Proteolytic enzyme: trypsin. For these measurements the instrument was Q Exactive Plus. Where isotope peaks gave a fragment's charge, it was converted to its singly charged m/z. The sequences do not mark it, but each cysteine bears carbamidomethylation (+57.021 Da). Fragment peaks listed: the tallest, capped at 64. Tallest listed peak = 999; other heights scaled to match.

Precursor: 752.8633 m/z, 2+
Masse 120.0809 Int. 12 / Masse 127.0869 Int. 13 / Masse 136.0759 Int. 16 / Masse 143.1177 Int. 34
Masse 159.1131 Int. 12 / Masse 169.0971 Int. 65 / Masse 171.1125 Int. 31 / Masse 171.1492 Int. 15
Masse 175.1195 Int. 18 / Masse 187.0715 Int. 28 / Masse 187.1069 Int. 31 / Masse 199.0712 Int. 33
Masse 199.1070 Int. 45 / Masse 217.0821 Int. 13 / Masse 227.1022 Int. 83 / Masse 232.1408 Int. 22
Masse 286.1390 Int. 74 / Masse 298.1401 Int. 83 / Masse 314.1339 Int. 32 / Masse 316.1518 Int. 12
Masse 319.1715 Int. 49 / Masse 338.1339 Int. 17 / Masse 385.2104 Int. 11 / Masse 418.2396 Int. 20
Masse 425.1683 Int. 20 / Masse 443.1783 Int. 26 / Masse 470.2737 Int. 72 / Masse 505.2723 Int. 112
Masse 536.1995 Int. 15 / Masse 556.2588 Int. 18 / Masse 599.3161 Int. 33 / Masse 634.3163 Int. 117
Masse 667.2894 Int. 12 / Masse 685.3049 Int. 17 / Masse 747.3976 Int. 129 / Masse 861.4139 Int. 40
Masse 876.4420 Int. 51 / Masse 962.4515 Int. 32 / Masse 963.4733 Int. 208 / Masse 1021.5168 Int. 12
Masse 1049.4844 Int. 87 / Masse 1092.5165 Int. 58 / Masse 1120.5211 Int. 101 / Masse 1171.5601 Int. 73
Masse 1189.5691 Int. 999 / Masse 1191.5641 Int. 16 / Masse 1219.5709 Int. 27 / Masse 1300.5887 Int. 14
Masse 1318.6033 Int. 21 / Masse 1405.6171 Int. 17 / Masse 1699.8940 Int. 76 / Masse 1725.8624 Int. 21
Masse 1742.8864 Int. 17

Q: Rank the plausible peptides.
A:
  VSEPESELESVSGR 99%

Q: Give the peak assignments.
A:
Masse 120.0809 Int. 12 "n/a" / Masse 127.0869 Int. 13 "n/a" / Masse 136.0759 Int. 16 "n/a" / Masse 143.1177 Int. 34 "n/a"
Masse 159.1131 Int. 12 "a2" / Masse 169.0971 Int. 65 "b2-H2O" / Masse 171.1125 Int. 31 "n/a" / Masse 171.1492 Int. 15 "n/a"
Masse 175.1195 Int. 18 "y1" / Masse 187.0715 Int. 28 "n/a" / Masse 187.1069 Int. 31 "b2" / Masse 199.0712 Int. 33 "int. SE-H2O"
Masse 199.1070 Int. 45 "int. EP-CO" / Masse 217.0821 Int. 13 "int. SE" / Masse 227.1022 Int. 83 "int. EP" / Masse 232.1408 Int. 22 "y2"
Masse 286.1390 Int. 74 "n/a" / Masse 298.1401 Int. 83 "b3-H2O" / Masse 314.1339 Int. 32 "int. SEP" / Masse 316.1518 Int. 12 "b3"
Masse 319.1715 Int. 49 "y3" / Masse 338.1339 Int. 17 "n/a" / Masse 385.2104 Int. 11 "n/a" / Masse 418.2396 Int. 20 "y4"
Masse 425.1683 Int. 20 "n/a" / Masse 443.1783 Int. 26 "int. SEPE" / Masse 470.2737 Int. 72 "n/a" / Masse 505.2723 Int. 112 "y5"
Masse 536.1995 Int. 15 "n/a" / Masse 556.2588 Int. 18 "int. PESEL" / Masse 599.3161 Int. 33 "n/a" / Masse 634.3163 Int. 117 "y6"
Masse 667.2894 Int. 12 "n/a" / Masse 685.3049 Int. 17 "int. PESELE" / Masse 747.3976 Int. 129 "y7" / Masse 861.4139 Int. 40 "n/a"
Masse 876.4420 Int. 51 "y8" / Masse 962.4515 Int. 32 "n/a" / Masse 963.4733 Int. 208 "y9" / Masse 1021.5168 Int. 12 "n/a"
Masse 1049.4844 Int. 87 "n/a" / Masse 1092.5165 Int. 58 "y10" / Masse 1120.5211 Int. 101 "n/a" / Masse 1171.5601 Int. 73 "y11-H2O"
Masse 1189.5691 Int. 999 "y11" / Masse 1191.5641 Int. 16 "n/a" / Masse 1219.5709 Int. 27 "n/a" / Masse 1300.5887 Int. 14 "y12-H2O"
Masse 1318.6033 Int. 21 "y12" / Masse 1405.6171 Int. 17 "n/a" / Masse 1699.8940 Int. 76 "n/a" / Masse 1725.8624 Int. 21 "n/a"
Masse 1742.8864 Int. 17 "n/a"

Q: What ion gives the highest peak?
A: The peak at m/z 1189.5691 is assigned to y11, which represents the last 11 residues (PESELESVSGR), charge 1+.

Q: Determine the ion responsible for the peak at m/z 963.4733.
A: The signal at m/z 963.4733 corresponds to y9, namely the last 9 residues (SELESVSGR), charge 1+.

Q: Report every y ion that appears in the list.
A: y1, y2, y3, y4, y5, y6, y7, y8, y9, y10, y11 and y12.